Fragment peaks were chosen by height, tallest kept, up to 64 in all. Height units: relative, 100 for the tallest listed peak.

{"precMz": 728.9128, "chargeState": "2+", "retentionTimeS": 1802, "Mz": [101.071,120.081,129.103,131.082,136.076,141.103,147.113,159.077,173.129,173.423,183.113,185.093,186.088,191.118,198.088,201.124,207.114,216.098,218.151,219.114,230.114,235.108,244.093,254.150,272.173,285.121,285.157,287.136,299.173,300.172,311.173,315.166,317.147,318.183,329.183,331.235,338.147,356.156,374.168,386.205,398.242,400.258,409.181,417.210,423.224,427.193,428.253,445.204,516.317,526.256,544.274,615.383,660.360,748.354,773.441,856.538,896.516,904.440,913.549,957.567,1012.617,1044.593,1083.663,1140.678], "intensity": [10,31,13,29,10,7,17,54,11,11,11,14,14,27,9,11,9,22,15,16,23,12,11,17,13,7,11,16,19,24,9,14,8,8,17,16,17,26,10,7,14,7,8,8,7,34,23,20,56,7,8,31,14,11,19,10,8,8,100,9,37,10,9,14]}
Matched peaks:
immonium Q: 101.071
y(1)-H2O: 129.103
a(2): 131.082
y(1): 147.113
b(2): 159.077
int GQ: 186.088
int ASG-H2O: 198.088
y(2)-NH3: 201.124
int ASG: 216.098
y(2): 218.151
b(3): 230.114
int VGQ: 285.157
int AASG: 287.136
int GQL: 299.173
int SGAV: 315.166
b(4): 317.147
y(3): 331.235
b(5)-H2O: 356.156
b(5): 374.168
int VGQL: 398.242
a(6): 417.210
b(6)-H2O: 427.193
b(6): 445.204
y(5): 516.317
b(7): 544.274
y(6): 615.383
y(9)-NH3: 896.516
y(9): 913.549
y(10): 1012.617
y(11): 1083.663
y(12): 1140.678
Proposed peptide: SAASGAVGQLVGQLAK, 0.99
Precursor mass error: +4.5 ppm; Explained intensity: 61%; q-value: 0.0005; Precursor neutral mass: 1455.811 Da

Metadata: The biological material was derived from Arabidopsis thaliana. The sample: strain: T87 cell line; material: cultured cells; genotype: stably expressing 3xFLAG-10xHis-NRPE1 and GFP; extract: anti-FLAG affinity purified Pol V complex; medium: JPL3 medium. enzyme=trypsin. Spectra from Q Exactive, fragmentation method HCD.